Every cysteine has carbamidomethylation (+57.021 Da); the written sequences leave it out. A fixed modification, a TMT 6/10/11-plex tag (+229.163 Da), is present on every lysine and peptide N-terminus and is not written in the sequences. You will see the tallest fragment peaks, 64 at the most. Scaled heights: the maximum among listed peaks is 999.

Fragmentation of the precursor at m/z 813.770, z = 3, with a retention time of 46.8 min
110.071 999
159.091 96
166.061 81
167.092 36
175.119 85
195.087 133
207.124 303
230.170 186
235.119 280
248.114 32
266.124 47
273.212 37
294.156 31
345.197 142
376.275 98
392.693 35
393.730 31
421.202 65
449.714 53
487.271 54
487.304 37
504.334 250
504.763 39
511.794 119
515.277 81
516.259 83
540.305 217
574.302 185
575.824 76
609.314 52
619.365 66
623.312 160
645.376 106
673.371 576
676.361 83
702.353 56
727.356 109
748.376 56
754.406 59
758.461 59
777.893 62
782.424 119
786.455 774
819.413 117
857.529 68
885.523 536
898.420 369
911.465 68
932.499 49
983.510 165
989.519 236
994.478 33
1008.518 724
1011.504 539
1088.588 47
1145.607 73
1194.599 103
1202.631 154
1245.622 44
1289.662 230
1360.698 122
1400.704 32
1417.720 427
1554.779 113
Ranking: {"AGESVLVHGASGGVGLATCQIAR": 0.99}
PTMs: only the fixed ones
Formula: C100[13C]4H176N31[15N]O33S
Bond coverage: 16 of 22
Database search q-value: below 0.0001
Species: Mus musculus
Neutral mass: 2438.288 Da
Identified fragments: 110.071 [imm. H]; 167.092 [int HG-CO]; 175.119 [y1+]; 195.087 [int HG]; 230.170 [tag ion]; 266.124 [int HGA]; 273.212 [a1+]; 294.156 [int VHG]; 487.271 [b3+]; 511.794 [b8++]; 540.305 [b9++]; 574.302 [b4+]; 575.824 [b10++]; 645.376 [a5+]; 673.371 [b5+]; 676.361 [b13++]; 748.376 [y6+]; 754.406 [b15++]; 758.461 [a6+]; 777.893 [y16++]; 786.455 [b6+]; 819.413 [y7+]; 857.529 [a7+]; 885.523 [b7+]; 932.499 [y8+]; 989.519 [y9+]; 1088.588 [y10+]; 1145.607 [y11+]; 1202.631 [y12+]; 1289.662 [y13+]; 1360.698 [y14+]; 1400.704 [y15-NH3+]; 1417.720 [y15+]; 1554.779 [y16+]

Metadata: In terms of species, the sample is from Mus musculus. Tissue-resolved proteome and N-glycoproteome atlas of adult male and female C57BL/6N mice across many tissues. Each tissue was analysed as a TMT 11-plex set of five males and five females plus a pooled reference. Conditions of this sample: strain: C57BL/6N; sex: male and female mixed in TMT set. The proteins were cleaved with trypsin. MS/MS on Orbitrap Exploris 240, fragmentation by HCD.